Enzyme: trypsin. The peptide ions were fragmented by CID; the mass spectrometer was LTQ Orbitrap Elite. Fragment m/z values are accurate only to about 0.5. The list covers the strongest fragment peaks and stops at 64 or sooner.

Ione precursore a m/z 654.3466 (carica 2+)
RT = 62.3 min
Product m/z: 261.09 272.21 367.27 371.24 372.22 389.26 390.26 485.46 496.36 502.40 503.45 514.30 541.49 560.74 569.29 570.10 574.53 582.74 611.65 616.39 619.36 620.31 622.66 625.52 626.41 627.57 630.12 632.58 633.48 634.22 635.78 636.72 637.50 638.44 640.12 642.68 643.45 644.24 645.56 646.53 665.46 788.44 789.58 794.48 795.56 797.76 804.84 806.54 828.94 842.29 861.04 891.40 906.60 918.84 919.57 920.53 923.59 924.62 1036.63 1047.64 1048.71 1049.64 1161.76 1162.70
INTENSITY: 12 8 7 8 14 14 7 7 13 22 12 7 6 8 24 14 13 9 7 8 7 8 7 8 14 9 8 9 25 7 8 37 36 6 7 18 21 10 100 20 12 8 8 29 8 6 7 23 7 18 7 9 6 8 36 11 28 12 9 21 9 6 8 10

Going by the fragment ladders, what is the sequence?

Precursor at m/z 654.3466 and 2+, hence neutral mass 1306.679 Da.

The y series goes from the C-terminus, and its starting value is water plus a proton (19.018):
y? 389.26: +370.24 = a gap of unknown composition
y? 502.40: +113.14 = L/I
y? 665.46: +163.06 = Y
y? 794.48: +129.02 = E
y? 923.59: +129.11 = E
y? 1036.63: +113.04 = L/I
From the final y ion to the full peptide (MH+): 271.06 = a mass that would fit D + R

b series | from N-terminus | start H+ (1.007):
b? 272.21: +271.20 = a mass that would fit D + R
b? 514.30: +242.09 = a mass that would fit E + L/I, or K/Q + N
b? 643.45: +129.15 = E
b? 806.54: +163.09 = Y
b? 919.57: +113.03 = L/I
b? 1047.64: +128.07 = K/Q
b? 1161.76: +114.12 = N
(MH+ - H2O) less the final b ion: 127.92 = K/Q

Putting the steps together: [271.20 Da]LEEYL(K/Q)N(K/Q). This is not a full sequence. L stands for leucine or isoleucine, which have the same mass.

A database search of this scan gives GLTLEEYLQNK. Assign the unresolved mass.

- GLT: calculated 271.153, observed 271.20
The peptide's calculated mass is 1306.677 Da.

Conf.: 0.99
Fragment annotation:
- b3, 272.21
- b4-H2O, 367.27
- y3-H2O, 371.24
- y3, 389.26
- y4-NH3, 485.46
- b5-H2O, 496.36
- y4, 502.40
- b5, 514.30
- y9++, 569.29
- b6, 643.45
- precursor-H2O++, 645.56
- y5, 665.46
- b7-H2O, 788.44
- y6, 794.48
- y6 13C, 795.56
- b7, 806.54
- y7-NH3, 906.60
- b8, 919.57
- b8 13C, 920.53
- y7, 923.59
- y7 13C, 924.62
- y8, 1036.63
- b9, 1047.64
- b9 13C, 1048.71
- b10, 1161.76